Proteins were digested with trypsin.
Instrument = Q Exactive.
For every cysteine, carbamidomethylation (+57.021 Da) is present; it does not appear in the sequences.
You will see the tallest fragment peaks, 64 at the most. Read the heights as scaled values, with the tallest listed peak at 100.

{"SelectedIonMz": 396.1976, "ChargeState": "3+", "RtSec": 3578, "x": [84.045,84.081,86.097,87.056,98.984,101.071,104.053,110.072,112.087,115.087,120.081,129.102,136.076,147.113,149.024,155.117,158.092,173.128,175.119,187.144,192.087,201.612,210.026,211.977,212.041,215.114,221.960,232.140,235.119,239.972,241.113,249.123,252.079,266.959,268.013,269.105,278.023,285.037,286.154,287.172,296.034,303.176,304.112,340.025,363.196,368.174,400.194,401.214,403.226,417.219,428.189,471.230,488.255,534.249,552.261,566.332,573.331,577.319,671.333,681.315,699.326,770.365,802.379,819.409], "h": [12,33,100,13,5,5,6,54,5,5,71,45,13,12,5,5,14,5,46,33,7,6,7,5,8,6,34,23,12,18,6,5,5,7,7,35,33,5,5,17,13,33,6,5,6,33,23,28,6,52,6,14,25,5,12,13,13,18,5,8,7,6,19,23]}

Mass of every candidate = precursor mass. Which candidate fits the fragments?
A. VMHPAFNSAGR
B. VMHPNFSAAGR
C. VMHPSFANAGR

Select C (VMHPSFANAGR).

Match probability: 99%
Marked peaks: 87.056 = imm N; 104.053 = imm M; 110.072 = imm H; 112.087 = imm R-NH3; 120.081 = imm F; 158.092 = y1-NH3; 175.119 = y1; 215.114 = y2-NH3; 232.140 = y2; 235.119 = int(HP); 241.113 = int(MH-CO); 269.105 = int(MH); 286.154 = y3-NH3; 303.176 = y3; 368.174 = b3; 400.194 = y4-NH3; 417.219 = y4; 471.230 = y5-NH3; 488.255 = y5; 534.249 = b5-H2O; 552.261 = b5; 671.333 = a6; 681.315 = b6-H2O; 699.326 = b6; 770.365 = b7; 802.379 = y8-NH3; 819.409 = y8